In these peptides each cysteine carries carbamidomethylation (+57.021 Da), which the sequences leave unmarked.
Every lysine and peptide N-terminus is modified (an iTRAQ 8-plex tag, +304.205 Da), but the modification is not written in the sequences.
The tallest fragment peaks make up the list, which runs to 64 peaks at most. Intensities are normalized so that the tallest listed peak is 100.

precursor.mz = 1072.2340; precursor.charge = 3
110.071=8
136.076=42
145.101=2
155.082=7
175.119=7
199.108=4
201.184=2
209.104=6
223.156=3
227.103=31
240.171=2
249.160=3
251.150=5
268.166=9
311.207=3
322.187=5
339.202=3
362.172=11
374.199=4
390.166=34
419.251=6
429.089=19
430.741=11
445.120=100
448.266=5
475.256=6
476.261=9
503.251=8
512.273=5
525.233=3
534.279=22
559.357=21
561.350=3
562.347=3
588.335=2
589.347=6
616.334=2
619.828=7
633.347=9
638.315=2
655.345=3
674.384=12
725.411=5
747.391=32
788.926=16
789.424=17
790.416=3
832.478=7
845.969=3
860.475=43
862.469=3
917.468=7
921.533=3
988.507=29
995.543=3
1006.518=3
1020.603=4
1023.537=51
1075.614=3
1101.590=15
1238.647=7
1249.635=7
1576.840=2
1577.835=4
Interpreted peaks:
imm H 110.071
imm Y 136.076
int. PG 155.082
y1 175.119
int. PE-CO 199.108
int. AH 209.104
int. HL-CO 223.156
int. PE 227.103
int. HL 251.150
int. LPG 268.166
int. IAH 322.187
int. PGIA 339.202
int. YPE 390.166
b1 419.251
int. PGIAH 476.261
int. IYPE 503.251
b2 534.279
y5 559.357
int. PGIAHL 589.347
int. PEYIL 616.334
y11²⁺ 619.828
b3 633.347
y12²⁺ 655.345
y6 674.384
b4 747.391
y15²⁺ 788.926
y15²⁺ 13C 789.424
a5 832.478
b5 860.475
y8 917.468
y9 988.507
a6 995.543
b6-NH3 1006.518
b6 1023.537
y10 1101.590
y11 1238.647
b8 1249.635
y15 1576.840
y15 13C 1577.835
Leading candidate: NDVNIYPEYILPGIAHLAQDDATIVR (0.99)
PTMs: only the fixed ones | Elemental formula: C138[13C]7H228N37[15N]O44 | Monoisotopic mass: 3213.6977 Da | Mass error: -5.4 ppm | Share of listed intensity explained: 71% | Bonds covered: 16 of 25 | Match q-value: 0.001 | From protein: Phosphoinositide 3-kinase regulatory subunit 4 (Pik3r4, P0C0R5) | Residues: 454-479 | Neutral mass: 3213.680 Da | Stretches of unproven order: P7-E8, Y9-L11, P12-I14, Q19-D20, A22-V25

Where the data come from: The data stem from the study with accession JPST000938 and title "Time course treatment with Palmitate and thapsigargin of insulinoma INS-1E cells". The sample derives from Rattus rattus. Digested with trypsin. The peptide ions were fragmented by HCD; the mass spectrometer was LTQ Orbitrap Velos.